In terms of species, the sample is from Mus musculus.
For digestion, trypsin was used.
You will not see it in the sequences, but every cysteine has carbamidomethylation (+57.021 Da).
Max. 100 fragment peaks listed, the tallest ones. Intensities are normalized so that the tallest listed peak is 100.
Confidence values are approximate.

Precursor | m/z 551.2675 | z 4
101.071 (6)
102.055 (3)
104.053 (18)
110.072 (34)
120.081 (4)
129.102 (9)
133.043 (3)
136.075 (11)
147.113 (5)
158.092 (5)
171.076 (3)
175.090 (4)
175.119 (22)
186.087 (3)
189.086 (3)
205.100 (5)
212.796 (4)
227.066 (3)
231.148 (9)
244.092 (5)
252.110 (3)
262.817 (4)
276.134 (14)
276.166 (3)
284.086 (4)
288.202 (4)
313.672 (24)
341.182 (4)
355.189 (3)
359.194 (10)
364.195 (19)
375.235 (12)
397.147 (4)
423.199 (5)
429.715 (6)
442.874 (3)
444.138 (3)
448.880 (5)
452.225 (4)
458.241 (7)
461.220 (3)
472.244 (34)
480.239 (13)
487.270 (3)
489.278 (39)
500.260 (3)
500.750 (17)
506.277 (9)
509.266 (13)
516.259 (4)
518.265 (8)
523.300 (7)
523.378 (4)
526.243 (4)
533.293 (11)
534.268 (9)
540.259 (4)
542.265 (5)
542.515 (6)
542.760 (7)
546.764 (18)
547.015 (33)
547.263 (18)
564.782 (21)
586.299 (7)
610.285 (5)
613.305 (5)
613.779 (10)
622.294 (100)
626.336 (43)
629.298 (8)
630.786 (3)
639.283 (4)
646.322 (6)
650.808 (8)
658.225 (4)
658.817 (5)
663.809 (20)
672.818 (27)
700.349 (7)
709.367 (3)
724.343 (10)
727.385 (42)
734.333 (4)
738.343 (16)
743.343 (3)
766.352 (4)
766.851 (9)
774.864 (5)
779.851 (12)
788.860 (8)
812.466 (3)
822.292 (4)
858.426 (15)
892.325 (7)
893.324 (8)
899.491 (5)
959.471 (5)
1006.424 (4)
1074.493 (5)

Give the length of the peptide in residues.
Peptide length = 19 residues.

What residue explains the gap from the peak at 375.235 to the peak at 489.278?
The spacing comes out at 114.043. That corresponds to asparagine (N), residue mass 114.043.

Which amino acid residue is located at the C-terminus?
Arginine (R)

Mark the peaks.
175.119: y1 +R
288.202: y2 +L
375.235: y3 +S
489.278: y4 +N
626.336: y5 +H
313.672: y5²⁺
727.385: y6 +T
364.195: y6²⁺
858.426: y7 +M
429.715: y7²⁺
959.471: y8 +T
480.239: y8²⁺
1074.493: y9 +D
743.343: y13²⁺
359.194: b6²⁺
472.244: b8²⁺ +PE
500.750: b9²⁺ +G
564.782: b10²⁺ +Q
622.294: b11²⁺ +D
672.818: b12²⁺ +T
448.880: b12³⁺
738.343: b13²⁺ +M
788.860: b14²⁺ +T
526.243: b14³⁺
158.092: y1-NH3
709.367: y6-H2O
355.189: y6-H2O²⁺
734.333: y13-H2O²⁺
700.349: b6-NH3
613.779: b11-NH3²⁺
663.809: b12-H2O²⁺
779.851: b14-H2O²⁺
546.764: precursor-H2O⁴⁺
547.015: precursor-NH3⁴⁺
186.087: internal GQ
244.092: internal QD
252.110: internal HN
452.225: internal HNSL
101.071: imm(Q)
102.055: imm(E)
104.053: imm(M)
110.072: imm(H)
136.075: imm(Y)
547.263: precursor-NH3⁴⁺ 13C

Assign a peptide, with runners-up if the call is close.
- RRPYGSPEGQDTMTHNSLR (0.99)